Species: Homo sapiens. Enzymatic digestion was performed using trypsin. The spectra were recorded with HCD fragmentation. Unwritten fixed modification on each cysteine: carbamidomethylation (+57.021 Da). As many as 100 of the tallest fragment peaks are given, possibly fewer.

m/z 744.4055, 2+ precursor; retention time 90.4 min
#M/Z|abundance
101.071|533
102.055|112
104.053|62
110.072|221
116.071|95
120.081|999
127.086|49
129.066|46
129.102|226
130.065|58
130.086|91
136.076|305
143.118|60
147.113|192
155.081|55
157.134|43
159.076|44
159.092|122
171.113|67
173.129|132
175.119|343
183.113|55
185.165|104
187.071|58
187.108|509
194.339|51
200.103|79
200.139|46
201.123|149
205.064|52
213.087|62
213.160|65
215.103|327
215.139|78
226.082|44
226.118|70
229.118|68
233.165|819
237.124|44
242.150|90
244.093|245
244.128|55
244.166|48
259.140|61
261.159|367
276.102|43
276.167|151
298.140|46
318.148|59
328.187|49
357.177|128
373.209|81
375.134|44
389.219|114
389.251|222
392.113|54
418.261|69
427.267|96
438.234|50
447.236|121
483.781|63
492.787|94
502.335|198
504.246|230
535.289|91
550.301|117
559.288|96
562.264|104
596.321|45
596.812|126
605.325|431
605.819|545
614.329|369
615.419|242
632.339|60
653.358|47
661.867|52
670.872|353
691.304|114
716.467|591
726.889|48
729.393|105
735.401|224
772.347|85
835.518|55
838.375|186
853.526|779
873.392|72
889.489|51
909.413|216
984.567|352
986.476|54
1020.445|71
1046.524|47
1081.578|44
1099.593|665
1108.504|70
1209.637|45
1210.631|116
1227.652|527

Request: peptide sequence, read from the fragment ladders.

The precursor ion (m/z 744.4055, charge 2+) has a neutral mass of 1486.796 Da.

y series, C-terminal end first, starting from the mass of water plus a proton (19.018):
y1 175.119: +156.101 = R
y2 276.167: +101.048 = T
y3 389.251: +113.084 = L/I
y4 502.335: +113.084 = L/I
y5 615.419: +113.084 = L/I
y6 716.467: +101.048 = T
y7 853.526: +137.059 = H
y8 984.567: +131.041 = M
y9 1099.593: +115.026 = D
y10 1227.652: +128.059 = Q
Remainder from the last y ion to MH+: 260.15 = perhaps F + L/I (order unknown)

b series, N-terminal end first, starting from the mass of a proton (1.007):
b2 261.159: +260.152 = perhaps F + L/I (order unknown)
b3 389.219: +128.060 = Q
b4 504.246: +115.027 = D
b6 772.347: +268.101 = perhaps H + M (order unknown)
b7 873.392: +101.045 = T
b8 986.476: +113.084 = L/I

What the steps support is [260.152]QDMHTLLLTR; they leave the rest open. Read L as L or I.

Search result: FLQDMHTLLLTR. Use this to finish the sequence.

Gap 260.152 -> FL (260.152)
Its calculated mass is 1486.797 Da, and the precursor gives 1486.796.

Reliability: near certain, 99%
Ions assigned: 101.07 -> Q immonium, 104.05 -> M immonium, 110.07 -> H immonium, 120.08 -> F immonium, 175.12 -> y1, 215.14 -> internal TL, 233.17 -> a2, 242.15 -> internal LQ, 244.09 -> internal QD, 259.14 -> y2-NH3, 261.16 -> b2, 276.17 -> y2, 357.18 -> internal LQD, 375.13 -> internal QDM, 389.22 -> b3, 389.25 -> y3, 418.26 -> y7-H2O++, 427.27 -> y7++, 483.78 -> y8-H2O++, 492.79 -> y8++, 502.34 -> y4, 504.25 -> b4, 550.30 -> y9++, 605.33 -> y10-H2O++, 605.82 -> y10-NH3++, 614.33 -> y10++, 615.42 -> y5, 661.87 -> y11-H2O++, 670.87 -> y11++, 716.47 -> y6, 735.40 -> p-H2O++, 772.35 -> b6, 835.52 -> y7-H2O, 853.53 -> y7, 873.39 -> b7, 984.57 -> y8, 986.48 -> b8, 1081.58 -> y9-H2O, 1099.59 -> y9, 1209.64 -> y10-H2O, 1210.63 -> y10-NH3, 1227.65 -> y10